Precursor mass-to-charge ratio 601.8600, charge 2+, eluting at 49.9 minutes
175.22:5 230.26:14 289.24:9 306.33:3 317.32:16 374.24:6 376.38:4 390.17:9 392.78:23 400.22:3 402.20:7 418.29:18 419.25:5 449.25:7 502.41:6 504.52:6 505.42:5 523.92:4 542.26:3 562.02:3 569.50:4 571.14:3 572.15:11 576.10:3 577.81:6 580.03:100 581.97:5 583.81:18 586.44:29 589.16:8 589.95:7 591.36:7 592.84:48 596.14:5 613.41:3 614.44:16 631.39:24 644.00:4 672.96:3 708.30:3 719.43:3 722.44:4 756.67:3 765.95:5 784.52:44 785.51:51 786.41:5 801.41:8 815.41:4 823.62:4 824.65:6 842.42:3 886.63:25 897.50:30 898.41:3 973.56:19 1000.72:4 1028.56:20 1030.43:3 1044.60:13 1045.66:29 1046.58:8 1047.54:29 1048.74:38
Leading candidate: [TMT6plex]-STPVK[Acetyl]LMR (confidence 99%)
Modified residues: a TMT 6/10/11-plex tag on the N-terminus and acetylation on K5 | Calculated monoisotopic mass: 1201.7056 Da | Precursor mass error: -0.1 ppm | Share of listed intensity explained: 45% | Backbone bonds with an ion: 6 of 7 | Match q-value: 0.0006 | Protein match: Myb-related protein A (MYBL1, P10243) | Position in protein: 390-397 | Precursor neutral mass: 1201.705 Da | Order not shown by the fragments: P3-V4
Labelled peaks: 175.22 is y(1); 306.33 is y(2); 589.16 is y(4); 785.51 is y(6); 886.63 is y(7); 317.32 is b(1); 418.29 is b(2); 614.44 is b(4); 784.52 is b(5); 392.78 is b(5)²⁺; 897.50 is b(6); 1028.56 is b(7); 402.20 is y(3)-NH3; 400.22 is b(2)-H2O; 289.24 is a(1); 390.17 is a(2); 586.44 is a(4); 592.84 is parent-H2O²⁺; 786.41 is y(6) isotope; 898.41 is b(6) isotope

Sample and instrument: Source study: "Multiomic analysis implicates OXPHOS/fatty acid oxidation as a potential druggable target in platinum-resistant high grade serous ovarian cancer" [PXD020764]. Sample origin: Homo sapiens. Recorded for this sample: material: cells; health: high grade serous ovarian cancer; extract: acetyl-lysine peptide enrichment (acetylome); multiplexed conditions: cell line pairs (platinum-sensitive and resistant), carboplatin 8 h, 24 h or vehicle, plus bridge channel. The enzyme used for digestion was trypsin. Peptides were fragmented with CID and the spectra were recorded on Orbitrap Fusion. Fragment tolerance: 0.5 m/z.